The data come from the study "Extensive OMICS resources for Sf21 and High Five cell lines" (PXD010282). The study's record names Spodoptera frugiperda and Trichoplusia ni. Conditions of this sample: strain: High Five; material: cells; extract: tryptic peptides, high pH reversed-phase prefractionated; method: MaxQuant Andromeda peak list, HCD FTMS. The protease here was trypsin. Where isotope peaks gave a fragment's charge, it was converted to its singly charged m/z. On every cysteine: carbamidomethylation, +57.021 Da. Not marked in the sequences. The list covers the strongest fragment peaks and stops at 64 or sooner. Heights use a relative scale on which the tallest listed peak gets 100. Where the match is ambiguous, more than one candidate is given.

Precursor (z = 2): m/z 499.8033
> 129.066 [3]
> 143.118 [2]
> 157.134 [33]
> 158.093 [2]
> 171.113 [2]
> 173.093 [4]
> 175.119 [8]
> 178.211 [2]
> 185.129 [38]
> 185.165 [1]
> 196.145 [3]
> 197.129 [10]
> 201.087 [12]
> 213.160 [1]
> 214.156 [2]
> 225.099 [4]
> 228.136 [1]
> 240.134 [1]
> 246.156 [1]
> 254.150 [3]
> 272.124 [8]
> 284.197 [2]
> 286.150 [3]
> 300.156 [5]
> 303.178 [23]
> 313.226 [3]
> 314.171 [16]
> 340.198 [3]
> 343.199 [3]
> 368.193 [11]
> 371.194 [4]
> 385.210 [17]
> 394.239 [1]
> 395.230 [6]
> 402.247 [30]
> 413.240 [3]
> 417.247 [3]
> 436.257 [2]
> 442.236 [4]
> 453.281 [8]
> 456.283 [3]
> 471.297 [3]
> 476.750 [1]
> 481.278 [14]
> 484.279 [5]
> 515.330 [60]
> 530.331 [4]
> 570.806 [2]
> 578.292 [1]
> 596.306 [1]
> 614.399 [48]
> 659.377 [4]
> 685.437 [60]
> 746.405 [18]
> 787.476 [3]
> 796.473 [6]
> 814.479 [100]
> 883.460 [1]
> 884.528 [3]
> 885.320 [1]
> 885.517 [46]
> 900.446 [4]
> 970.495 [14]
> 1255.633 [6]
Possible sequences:
- LAEAVLVGAR 90%
- IAEAVLVGAR 10%
The I/L forms fit the peaks equally well.
Chemical formula: C44H79N13O13 | Calculated monoisotopic mass: 997.5920 Da | Mass error: +0.0 ppm | Intensity explained: 79% | Bonds covered: 9 of 9 | Order taken from the database: none
Peaks accounted for (best match):
> 129.066 [3] (internal GA)
> 143.118 [2] (internal AV-CO)
> 157.134 [33] (a2+)
> 158.093 [2] (y1-NH3+)
> 171.113 [2] (internal AV)
> 173.093 [4] (internal AE-CO)
> 175.119 [8] (y1+)
> 178.211 [2] (?)
> 185.129 [38] (b2+)
> 185.165 [1] (internal VL-CO)
> 196.145 [3] (?)
> 197.129 [10] (?)
> 201.087 [12] (internal AE)
> 213.160 [1] (internal VL)
> 214.156 [2] (?)
> 225.099 [4] (?)
> 228.136 [1] (internal VGA)
> 240.134 [1] (?)
> 246.156 [1] (y2+)
> 254.150 [3] (?)
> 272.124 [8] (internal AEA)
> 284.197 [2] (internal AVL)
> 286.150 [3] (y3-NH3+)
> 300.156 [5] (internal EAV)
> 303.178 [23] (y3+)
> 313.226 [3] (?)
> 314.171 [16] (b3+)
> 340.198 [3] (?)
> 343.199 [3] (?)
> 368.193 [11] (?)
> 371.194 [4] (internal AEAV)
> 385.210 [17] (b4+)
> 394.239 [1] (?)
> 395.230 [6] (?)
> 402.247 [30] (y4+)
> 413.240 [3] (internal EAVL)
> 417.247 [3] (?)
> 436.257 [2] (?)
> 442.236 [4] (?)
> 453.281 [8] (?)
> 456.283 [3] (a5+)
> 471.297 [3] (?)
> 476.750 [1] (?)
> 481.278 [14] (?)
> 484.279 [5] (b5+)
> 515.330 [60] (y5+)
> 530.331 [4] (?)
> 570.806 [2] (?)
> 578.292 [1] (?)
> 596.306 [1] (?)
> 614.399 [48] (y6+)
> 659.377 [4] (?)
> 685.437 [60] (y7+)
> 746.405 [18] (?)
> 787.476 [3] (?)
> 796.473 [6] (y8-H2O+)
> 814.479 [100] (y8+)
> 883.460 [1] (?)
> 884.528 [3] (?)
> 885.320 [1] (?)
> 885.517 [46] (y9+)
> 900.446 [4] (?)
> 970.495 [14] (?)
> 1255.633 [6] (?)